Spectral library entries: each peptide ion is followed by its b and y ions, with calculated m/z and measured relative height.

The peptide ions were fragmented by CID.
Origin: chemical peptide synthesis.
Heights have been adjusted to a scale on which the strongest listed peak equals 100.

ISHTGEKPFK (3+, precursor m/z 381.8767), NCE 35
147.113 | 1 [y1+],
196.121 | 1 [y3++],
201.123 | 5 [b2+],
220.119 | 1 [b4++],
248.629 | 1 [b5++],
260.168 | 1 [y4++],
294.181 | 1 [y2+],
313.151 | 1 [b6++],
324.689 | 1 [y5++],
338.182 | 2 [b3+],
353.200 | 2 [y6++],
391.234 | 5 [y3+],
403.724 | 4 [y7++],
425.725 | 1 [b8++],
439.230 | 1 [b4+],
472.253 | 36 [y8++],
496.251 | 1 [b5+],
499.259 | 7 [b9++],
515.769 | 100 [y9++],
519.329 | 1 [y4+],
625.294 | 2 [b6+],
648.372 | 1 [y5+],
705.393 | 2 [y6+],
753.389 | 1 [b7+],
806.441 | 2 [y7+]

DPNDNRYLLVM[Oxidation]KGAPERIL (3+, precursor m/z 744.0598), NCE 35
213.087 | 1 [b2+],
245.186 | 1 [y2+],
314.195 | 3 [y5++],
327.130 | 2 [b3+],
378.224 | 1 [y7++],
401.287 | 7 [y3+],
438.186 | 1 [b7++],
442.157 | 13 [b4+],
442.272 | 13 [y8++],
494.728 | 6 [b8++],
515.789 | 10 [y9++],
530.330 | 2 [y4+],
551.270 | 16 [b9++],
556.200 | 1 [b5+],
565.324 | 8 [y10++],
600.804 | 7 [b10++],
621.866 | 7 [y11++],
627.382 | 49 [y5+],
674.322 | 9 [b11++],
678.408 | 20 [y12++],
698.420 | 17 [y6+],
712.301 | 4 [b6+],
738.369 | 1 [b12++],
755.441 | 100 [y7+],
759.939 | 3 [y13++],
766.880 | 2 [b13++],
802.398 | 15 [b14++],
875.364 | 4 [b7+],
883.536 | 25 [y8+],
895.011 | 19 [y15++],
915.446 | 4 [b16++],
952.525 | 7 [y16++],
988.448 | 14 [b8+],
993.497 | 6 [b17++],
1030.571 | 12 [y9+],
1050.039 | 2 [b18++],
1101.532 | 16 [b9+],
1129.640 | 2 [y10+],
1200.601 | 21 [b10+],
1242.724 | 1 [y11+],
1347.636 | 6 [b11+],
1355.808 | 1 [y12+],
1475.731 | 1 [b12+]

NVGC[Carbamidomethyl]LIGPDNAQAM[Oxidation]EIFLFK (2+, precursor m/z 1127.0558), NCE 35
407.265 | 4 [y3+],
431.171 | 2 [b4+],
544.255 | 7 [b5+],
554.334 | 14 [y4+],
607.318 | 1 [y10++],
657.339 | 22 [b6+],
664.339 | 1 [y11++],
667.418 | 4 [y5+],
714.360 | 5 [b7+],
770.379 | 2 [y13++],
796.460 | 5 [y6+],
798.890 | 5 [y14++],
811.413 | 1 [b8+],
855.432 | 7 [y15++],
911.974 | 5 [y16++],
926.440 | 3 [b9+],
943.496 | 6 [y7+],
991.989 | 4 [y17++],
1014.533 | 12 [y8+],
1040.483 | 3 [b10+],
1111.520 | 2 [b11+],
1142.591 | 7 [y9+],
1213.629 | 8 [y10+],
1239.579 | 4 [b12+],
1310.616 | 2 [b13+],
1327.672 | 8 [y11+],
1442.698 | 2 [y12+],
1457.651 | 2 [b14+],
1539.751 | 36 [y13+],
1586.694 | 2 [b15+],
1596.773 | 100 [y14+],
1699.778 | 6 [b16+],
1709.857 | 12 [y15+],
1822.941 | 3 [y16+],
1846.846 | 3 [b17+],
1959.930 | 2 [b18+],
1982.971 | 1 [y17+]

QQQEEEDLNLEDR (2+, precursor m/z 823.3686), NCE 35
257.124 | 3 [b2+],
290.146 | 21 [y2+],
380.203 | 1 [y6++],
385.183 | 2 [b3+],
419.188 | 46 [y3+],
502.238 | 1 [y8++],
514.226 | 6 [b4+],
532.273 | 56 [y4+],
566.759 | 1 [y9++],
631.281 | 3 [y10++],
643.268 | 4 [b5+],
646.315 | 100 [y5+],
695.310 | 14 [y11++],
759.339 | 51 [y12++],
759.400 | 51 [y6+],
772.311 | 5 [b6+],
874.427 | 65 [y7+],
887.338 | 6 [b7+],
1000.422 | 9 [b8+],
1003.469 | 63 [y8+],
1114.465 | 13 [b9+],
1132.512 | 50 [y9+],
1227.549 | 8 [b10+],
1261.554 | 26 [y10+],
1356.591 | 5 [b11+],
1389.613 | 19 [y11+],
1471.618 | 5 [b12+],
1517.671 | 1 [y12+]

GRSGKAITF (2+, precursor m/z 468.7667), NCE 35
166.086 | 18 [y1+],
214.130 | 3 [b2+],
267.134 | 63 [y2+],
279.161 | 3 [b6++],
290.179 | 1 [y5++],
301.162 | 2 [b3+],
335.703 | 21 [b7++],
358.183 | 2 [b4+],
362.205 | 2 [y7++],
380.218 | 2 [y3+],
386.227 | 42 [b8++],
440.256 | 8 [y8++],
451.255 | 32 [y4+],
486.278 | 15 [b5+],
557.315 | 15 [b6+],
579.350 | 3 [y5+],
636.372 | 1 [y6+],
670.399 | 100 [b7+],
723.404 | 4 [y7+],
771.447 | 7 [b8+]

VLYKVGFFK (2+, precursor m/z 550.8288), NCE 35
213.160 | 18 [b2+],
294.181 | 6 [y2+],
302.197 | 1 [b5++],
330.708 | 1 [b6++],
363.221 | 1 [y6++],
376.223 | 6 [b3+],
404.242 | 1 [b7++],
441.250 | 4 [y3+],
444.753 | 81 [y7++],
477.776 | 1 [b8++],
498.271 | 21 [y4+],
501.295 | 48 [y8++],
504.318 | 4 [b4+],
597.340 | 42 [y5+],
603.386 | 9 [b5+],
660.408 | 2 [b6+],
725.434 | 28 [y6+],
807.476 | 7 [b7+],
888.498 | 100 [y7+],
954.545 | 10 [b8+],
1001.582 | 4 [y8+]

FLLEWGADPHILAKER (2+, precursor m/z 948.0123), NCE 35
304.162 | 1 [y2+],
374.244 | 2 [b3+],
432.257 | 1 [y3+],
482.290 | 2 [y8++],
503.286 | 6 [b4+],
503.294 | 6 [y4+],
575.322 | 1 [y10++],
583.785 | 1 [b10++],
603.833 | 1 [y11++],
616.378 | 8 [y5+],
640.327 | 1 [b11++],
689.366 | 5 [b5+],
696.869 | 8 [b12++],
696.873 | 8 [y12++],
729.462 | 3 [y6+],
732.388 | 1 [b13++],
746.387 | 4 [b6+],
761.394 | 4 [y13++],
796.435 | 1 [b14++],
817.424 | 8 [b7+],
817.936 | 8 [y14++],
860.956 | 1 [b15++],
866.521 | 1 [y7+],
874.478 | 1 [y15++],
932.451 | 20 [b8+],
963.573 | 100 [y8+],
1029.504 | 1 [b9+],
1078.600 | 8 [y9+],
1149.637 | 4 [y10+],
1166.563 | 2 [b10+],
1206.659 | 17 [y11+],
1279.647 | 4 [b11+],
1392.731 | 10 [b12+],
1392.738 | 10 [y12+],
1463.768 | 2 [b13+],
1521.781 | 1 [y13+],
1591.863 | 1 [b14+],
1634.865 | 1 [y14+],
1720.906 | 1 [b15+],
1747.949 | 1 [y15+]

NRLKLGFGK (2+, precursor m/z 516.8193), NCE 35
147.113 | 8 [y1+],
204.134 | 34 [y2+],
261.158 | 8 [y5++],
271.151 | 36 [b2+],
313.211 | 5 [b5++],
325.205 | 6 [y6++],
341.722 | 5 [b6++],
351.203 | 27 [y3+],
381.747 | 3 [y7++],
384.235 | 23 [b3+],
408.224 | 77 [y4+],
415.256 | 29 [b7++],
443.767 | 59 [b8++],
459.798 | 22 [y8++],
512.330 | 6 [b4+],
521.308 | 25 [y5+],
625.414 | 56 [b5+],
649.403 | 28 [y6+],
682.436 | 45 [b6+],
762.487 | 31 [y7+],
829.504 | 100 [b7+],
886.526 | 77 [b8+],
918.588 | 1 [y8+]

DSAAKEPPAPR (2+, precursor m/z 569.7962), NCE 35
175.119 | 1 [y1+],
203.066 | 1 [b2+],
237.121 | 1 [b5++],
269.161 | 1 [y5++],
272.172 | 2 [y2+],
274.103 | 7 [b3+],
301.643 | 1 [b6++],
343.209 | 1 [y3+],
345.140 | 11 [b4+],
350.169 | 1 [b7++],
397.730 | 5 [y7++],
433.248 | 6 [y8++],
440.262 | 3 [y4+],
468.767 | 9 [y9++],
473.235 | 5 [b5+],
512.283 | 32 [y10++],
537.314 | 100 [y5+],
602.278 | 32 [b6+],
666.357 | 32 [y6+],
699.331 | 1 [b7+],
794.452 | 16 [y7+],
796.384 | 1 [b8+],
865.489 | 5 [y8+],
867.421 | 3 [b9+],
936.526 | 1 [y9+],
964.473 | 1 [b10+],
1023.558 | 1 [y10+]

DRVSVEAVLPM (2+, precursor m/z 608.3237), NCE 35
247.111 | 50 [y2+],
272.135 | 1 [b2+],
279.156 | 2 [b5++],
343.677 | 1 [b6++],
360.195 | 21 [y3+],
371.204 | 3 [b3+],
379.196 | 1 [b7++],
428.730 | 5 [b8++],
458.236 | 2 [b4+],
459.264 | 5 [y4+],
485.272 | 11 [b9++],
530.301 | 6 [y5+],
533.798 | 27 [b10++],
557.304 | 4 [b5+],
659.343 | 5 [y6+],
686.347 | 4 [b6+],
757.384 | 4 [b7+],
758.412 | 7 [y7+],
845.444 | 3 [y8+],
856.452 | 35 [b8+],
944.512 | 1 [y9+],
969.536 | 100 [b9+],
1066.589 | 4 [b10+],
1100.613 | 1 [y10+]

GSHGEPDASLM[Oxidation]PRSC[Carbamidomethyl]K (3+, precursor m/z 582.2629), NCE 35
282.120 | 8 [b3+],
283.122 | 1 [b6++],
307.143 | 1 [y2+],
324.168 | 6 [y5++],
339.141 | 4 [b4+],
376.154 | 1 [b8++],
394.175 | 2 [y3+],
397.686 | 4 [y6++],
419.670 | 3 [b9++],
454.228 | 5 [y7++],
468.184 | 31 [b5+],
476.212 | 5 [b10++],
497.744 | 4 [y8++],
533.263 | 60 [y9++],
549.730 | 18 [b11++],
550.277 | 16 [y4+],
598.256 | 1 [b12++],
639.302 | 95 [y11++],
647.329 | 26 [y5+],
676.307 | 2 [b13++],
680.263 | 19 [b7+],
703.824 | 12 [y12++],
732.334 | 100 [y13++],
751.301 | 5 [b8+],
794.365 | 9 [y6+],
799.838 | 5 [b15++],
800.864 | 8 [y14++],
838.333 | 6 [b9+],
844.380 | 1 [y15++],
907.449 | 3 [y7+],
951.417 | 3 [b10+],
994.481 | 2 [y8+],
1065.518 | 1 [y9+],
1098.452 | 1 [b11+],
1277.598 | 1 [y11+]

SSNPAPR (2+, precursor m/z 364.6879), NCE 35
175.071 | 14 [b2+],
175.119 | 14 [y1+],
220.634 | 3 [y4++],
272.172 | 12 [y2+],
277.656 | 80 [y5++],
289.114 | 12 [b3+],
321.172 | 4 [y6++],
343.209 | 5 [y3+],
386.167 | 1 [b4+],
440.262 | 100 [y4+],
457.204 | 4 [b5+],
554.257 | 27 [b6+],
554.305 | 27 [y5+],
641.337 | 1 [y6+]

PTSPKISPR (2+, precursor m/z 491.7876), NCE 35
175.119 | 3 [y1+],
199.108 | 6 [b2+],
236.648 | 1 [y4++],
256.147 | 1 [b5++],
272.172 | 5 [y2+],
286.140 | 7 [b3+],
300.695 | 10 [y5++],
349.221 | 16 [y6++],
356.205 | 2 [b7++],
359.204 | 20 [y3+],
383.193 | 1 [b4+],
392.737 | 100 [y7++],
443.261 | 29 [y8++],
472.288 | 32 [y4+],
511.287 | 4 [b5+],
600.383 | 12 [y5+],
624.372 | 9 [b6+],
697.436 | 80 [y6+],
711.404 | 3 [b7+],
784.468 | 37 [y7+],
808.456 | 2 [b8+],
885.515 | 10 [y8+]